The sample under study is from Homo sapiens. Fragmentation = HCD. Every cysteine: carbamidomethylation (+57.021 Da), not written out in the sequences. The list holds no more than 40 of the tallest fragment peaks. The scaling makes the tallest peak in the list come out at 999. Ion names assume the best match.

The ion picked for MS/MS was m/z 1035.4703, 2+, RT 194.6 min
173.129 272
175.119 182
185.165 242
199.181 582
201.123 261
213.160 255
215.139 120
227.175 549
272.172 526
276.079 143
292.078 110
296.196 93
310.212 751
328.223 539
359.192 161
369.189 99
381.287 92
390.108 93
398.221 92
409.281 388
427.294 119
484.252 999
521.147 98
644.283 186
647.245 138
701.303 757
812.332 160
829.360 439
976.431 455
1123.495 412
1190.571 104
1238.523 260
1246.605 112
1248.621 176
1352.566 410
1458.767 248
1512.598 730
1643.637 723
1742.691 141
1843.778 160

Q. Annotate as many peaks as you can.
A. 272.172 is y2 | 484.252 is y4 | 644.283 is y5 | 701.303 is y6 | 829.360 is y7 | 976.431 is y8 | 1123.495 is y9 | 1238.523 is y10 | 1352.566 is y11 | 1512.598 is y12 | 1643.637 is y13 | 1742.691 is y14 | 227.175 is b2 | 328.223 is b3 | 427.294 is b4 | 369.189 is y3-H2O | 812.332 is y7-NH3 | 310.212 is b3-H2O | 409.281 is b4-H2O | 199.181 is a2 | 173.129 is internal TV-CO | 201.123 is internal TV | 215.139 is internal IT | 292.078 is internal MC | 390.108 is internal CND | 521.147 is internal MCND

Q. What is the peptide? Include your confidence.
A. LITVMCNDFFQGCPDRP - high, 99%

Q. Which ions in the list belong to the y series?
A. y2, y4, y5, y6, y7, y8, y9, y10, y11, y12, y13 and y14.